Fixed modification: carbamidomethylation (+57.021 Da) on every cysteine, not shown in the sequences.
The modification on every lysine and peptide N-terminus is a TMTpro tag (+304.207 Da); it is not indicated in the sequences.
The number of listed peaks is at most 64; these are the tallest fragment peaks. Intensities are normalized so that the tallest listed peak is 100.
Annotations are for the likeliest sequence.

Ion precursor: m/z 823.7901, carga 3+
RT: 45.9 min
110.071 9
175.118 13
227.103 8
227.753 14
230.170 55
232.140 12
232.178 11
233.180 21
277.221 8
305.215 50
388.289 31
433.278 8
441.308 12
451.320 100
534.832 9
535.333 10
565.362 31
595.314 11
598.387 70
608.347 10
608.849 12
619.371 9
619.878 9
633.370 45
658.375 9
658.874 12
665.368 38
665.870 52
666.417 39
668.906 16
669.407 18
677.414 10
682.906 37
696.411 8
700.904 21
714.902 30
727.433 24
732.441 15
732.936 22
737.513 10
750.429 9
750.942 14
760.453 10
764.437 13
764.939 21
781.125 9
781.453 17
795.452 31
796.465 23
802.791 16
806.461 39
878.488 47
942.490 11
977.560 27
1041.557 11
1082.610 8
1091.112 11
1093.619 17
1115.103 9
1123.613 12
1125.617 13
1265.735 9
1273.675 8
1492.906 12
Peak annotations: 451.320 y1+ +K, 565.362 y2+ +N, 666.417 y3+ +T, 795.452 y4+ +E, 942.490 y5+ +M(ox), 1041.557 y6+ +V, 737.513 b1+ +K, 534.832 b4++ +TET, 608.347 b5++ +M(ox), 665.368 b6++ +N, 714.902 b7++ +V, 764.437 b8++ +V, 878.488 y5-CH4SO+, 977.560 y6-CH4SO+, 1265.735 b6-CH4SO+, 305.215 cleaved tag, 535.333 b4++ isotope, 608.849 b5++ isotope, 665.870 b6++ isotope, 764.939 b8++ isotope
Possible peptides:
1. KTETM(ox)NVVM(ox)ETNK (0.99)
Mods: oxidation on M5 and oxidation on M9; Elemental formula: C86[13C]21H184N20[15N]6O34S2; Error: +2.0 ppm; Intensity explained: 42%; Backbone bonds with an ion: 10 of 12; From protein: Nucleoprotein TPR (TPR, P12270); Residues: 1265-1277; Precursor neutral mass: 2468.348 Da; Residues whose order the peaks leave open: T2-T4

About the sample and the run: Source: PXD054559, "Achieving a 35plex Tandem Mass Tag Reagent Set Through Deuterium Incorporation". Sample origin: Homo sapiens. The sample: material: cells. Enzymatic digestion was performed using trypsin. Precursor fragmentation: HCD.